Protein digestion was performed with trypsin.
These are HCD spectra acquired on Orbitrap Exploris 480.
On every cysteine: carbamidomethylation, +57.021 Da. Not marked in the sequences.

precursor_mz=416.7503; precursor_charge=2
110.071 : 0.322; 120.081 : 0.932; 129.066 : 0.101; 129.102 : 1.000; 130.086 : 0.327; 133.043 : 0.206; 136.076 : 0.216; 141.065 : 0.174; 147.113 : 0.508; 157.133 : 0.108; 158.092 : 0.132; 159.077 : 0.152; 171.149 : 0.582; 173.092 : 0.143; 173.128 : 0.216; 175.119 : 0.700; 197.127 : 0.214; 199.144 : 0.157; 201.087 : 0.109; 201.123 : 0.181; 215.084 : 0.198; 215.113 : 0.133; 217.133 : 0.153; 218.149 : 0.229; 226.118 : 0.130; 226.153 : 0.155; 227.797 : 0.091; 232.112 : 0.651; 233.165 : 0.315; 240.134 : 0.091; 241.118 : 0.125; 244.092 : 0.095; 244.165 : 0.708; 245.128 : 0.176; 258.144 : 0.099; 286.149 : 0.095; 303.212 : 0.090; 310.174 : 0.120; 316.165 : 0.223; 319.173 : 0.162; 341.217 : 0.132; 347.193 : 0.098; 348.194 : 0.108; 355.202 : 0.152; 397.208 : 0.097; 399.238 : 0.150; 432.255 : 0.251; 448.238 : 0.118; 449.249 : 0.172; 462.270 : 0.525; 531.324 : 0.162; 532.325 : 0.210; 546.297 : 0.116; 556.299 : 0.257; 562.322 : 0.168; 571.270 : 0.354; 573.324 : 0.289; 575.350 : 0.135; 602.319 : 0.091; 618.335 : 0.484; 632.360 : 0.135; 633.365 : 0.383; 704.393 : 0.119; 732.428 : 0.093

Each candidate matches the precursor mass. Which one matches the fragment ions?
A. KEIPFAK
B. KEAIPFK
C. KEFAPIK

A; KEIPFAK.

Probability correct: 0.99
Marked peaks: 129.102 = y1-18 | 120.081 = imm. F | 462.270 = y4 | 147.113 = y1 | 130.086 = y1-17 | 218.149 = y2 | 316.165 = int PFA | 201.123 = y2-17 | 575.350 = y5 | 241.118 = b2-17 | 704.393 = y6 | 348.194 = y3-17 | 258.144 = b2 | 240.134 = b2-18